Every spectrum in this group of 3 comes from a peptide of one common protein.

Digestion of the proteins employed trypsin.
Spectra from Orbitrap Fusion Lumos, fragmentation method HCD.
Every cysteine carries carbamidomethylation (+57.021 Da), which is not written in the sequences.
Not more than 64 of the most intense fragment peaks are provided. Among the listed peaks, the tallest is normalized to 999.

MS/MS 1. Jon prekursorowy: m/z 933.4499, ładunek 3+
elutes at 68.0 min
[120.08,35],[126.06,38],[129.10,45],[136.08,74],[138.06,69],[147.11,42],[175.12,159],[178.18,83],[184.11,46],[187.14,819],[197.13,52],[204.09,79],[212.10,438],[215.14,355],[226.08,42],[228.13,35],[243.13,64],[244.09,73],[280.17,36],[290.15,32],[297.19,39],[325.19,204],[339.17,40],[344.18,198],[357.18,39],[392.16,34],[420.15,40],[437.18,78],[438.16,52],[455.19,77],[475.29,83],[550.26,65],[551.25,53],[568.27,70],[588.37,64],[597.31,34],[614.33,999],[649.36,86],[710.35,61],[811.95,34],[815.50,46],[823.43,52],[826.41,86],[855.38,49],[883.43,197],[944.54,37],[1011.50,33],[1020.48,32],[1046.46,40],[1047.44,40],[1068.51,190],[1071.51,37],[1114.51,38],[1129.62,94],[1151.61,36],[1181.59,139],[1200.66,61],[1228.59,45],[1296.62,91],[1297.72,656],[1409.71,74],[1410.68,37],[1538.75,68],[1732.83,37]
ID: TIELNSTGSYGHELDLGQGPDPNLDR [0.99]
Peak annotations: 175.12 (y(1) +R); 290.15 (y(2) +D); 614.33 (y(5) +PNL); 826.41 (y(7) +PD); 883.43 (y(8) +G); 1068.51 (y(10) +GQ); 1181.59 (y(11) +L); 1296.62 (y(12) +D); 1409.71 (y(13) +L); 1538.75 (y(14) +E); 1732.83 (y(16) +GH); 1020.48 (y(19)^2 +GSY); 1114.51 (y(21)^2 +ST); 215.14 (b(2) +TI); 344.18 (b(3) +E); 197.13 (b(2)-18); 187.14 (a(2)); 184.11 (int PN-28); 212.10 (int PN); 228.13 (int LN); 243.13 (int IE); 325.19 (int PNL); 339.17 (int ELN-18); 357.18 (int ELN); 136.08 (Imm-Y)
Further peaks fit a co-eluting peptide: ENPNLPAGQENIITAGVK (2+), giving 147.11 (y(1)); 244.09 (b(2)); 455.19 (b(4)); 475.29 (y(5)); 568.27 (b(5)); 588.37 (y(6)); 815.50 (y(8)); 944.54 (y(9)); 1129.62 (y(11)); 1200.66 (y(12)); 1297.72 (y(13))

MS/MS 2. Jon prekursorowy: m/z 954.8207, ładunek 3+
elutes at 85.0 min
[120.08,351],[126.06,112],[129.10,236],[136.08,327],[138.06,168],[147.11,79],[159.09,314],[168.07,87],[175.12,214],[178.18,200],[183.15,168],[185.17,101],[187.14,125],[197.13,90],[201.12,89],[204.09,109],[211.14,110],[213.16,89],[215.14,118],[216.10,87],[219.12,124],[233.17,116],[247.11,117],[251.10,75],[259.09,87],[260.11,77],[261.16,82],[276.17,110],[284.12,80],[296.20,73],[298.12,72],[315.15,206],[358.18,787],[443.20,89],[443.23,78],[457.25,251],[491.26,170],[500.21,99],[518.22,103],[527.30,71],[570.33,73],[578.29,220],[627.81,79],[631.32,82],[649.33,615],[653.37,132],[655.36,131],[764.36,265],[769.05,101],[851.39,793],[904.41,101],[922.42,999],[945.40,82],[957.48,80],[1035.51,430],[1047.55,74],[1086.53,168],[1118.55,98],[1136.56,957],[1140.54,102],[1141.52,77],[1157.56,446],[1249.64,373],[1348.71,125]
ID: LVWQQSSQEAPIM[Oxidation]VITLASDASSQTR [0.99]
Peak annotations: 175.12 (y(1) +R); 276.17 (y(2) +T); 491.26 (y(4) +SQ); 578.29 (y(5) +S); 649.33 (y(6) +A); 764.36 (y(7) +D); 851.39 (y(8) +S); 922.42 (y(9) +A); 1035.51 (y(10) +L); 1136.56 (y(11) +T); 1249.64 (y(12) +I); 1348.71 (y(13) +V); 213.16 (b(2) +LV); 527.30 (b(4) +WQ); 655.36 (b(5) +Q); 957.48 (b(8) +SSQ); 1086.53 (b(9) +E); 1157.56 (b(10) +A); 631.32 (y(6)-18); 904.41 (y(9)-18); 1118.55 (y(11)-18); 1140.54 (b(10)-17); 185.17 (a(2)); 183.15 (int PI-28); 187.14 (int IT-28); 197.13 (int IT-18); 211.14 (int PI); 215.14 (int IT); 216.10 (int QS); 219.12 (int M[Oxidation]V-28); 247.11 (int M[Oxidation]V); 315.15 (int WQ); 358.18 (int PIM[Oxidation]); 443.20 (int WQQ); 457.25 (int PIM[Oxidation]V); 570.33 (int PIM[Oxidation]VI); 159.09 (Imm-W)

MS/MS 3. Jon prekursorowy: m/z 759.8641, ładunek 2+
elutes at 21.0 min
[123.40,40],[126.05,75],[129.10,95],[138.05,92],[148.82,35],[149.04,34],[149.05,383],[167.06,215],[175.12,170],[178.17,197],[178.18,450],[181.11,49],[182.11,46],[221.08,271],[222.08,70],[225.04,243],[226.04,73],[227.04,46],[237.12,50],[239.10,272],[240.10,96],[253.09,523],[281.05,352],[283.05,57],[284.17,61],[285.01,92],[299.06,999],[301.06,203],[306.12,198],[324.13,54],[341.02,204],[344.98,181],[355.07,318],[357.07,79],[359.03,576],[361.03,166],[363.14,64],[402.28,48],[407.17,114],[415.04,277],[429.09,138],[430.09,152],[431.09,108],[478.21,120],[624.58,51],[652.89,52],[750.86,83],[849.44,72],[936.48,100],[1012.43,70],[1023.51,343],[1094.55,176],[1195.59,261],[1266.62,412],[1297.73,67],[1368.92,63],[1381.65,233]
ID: HDATASSSTTAAATAR [0.99]
Peak annotations: 175.12 (y(1) +R); 849.44 (y(9)); 936.48 (y(10) +S); 1023.51 (y(11) +S); 1094.55 (y(12) +A); 1195.59 (y(13) +T); 1266.62 (y(14) +A); 1381.65 (y(15) +D); 253.09 (b(2) +HD); 324.13 (b(3) +A); 306.12 (b(3)-18); 407.17 (b(4)-18); 478.21 (b(5)-18); 1012.43 (b(11)-18); 750.86 (p-18^2)

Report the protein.
Protein bassoon (Bsn, O88737, Mus musculus).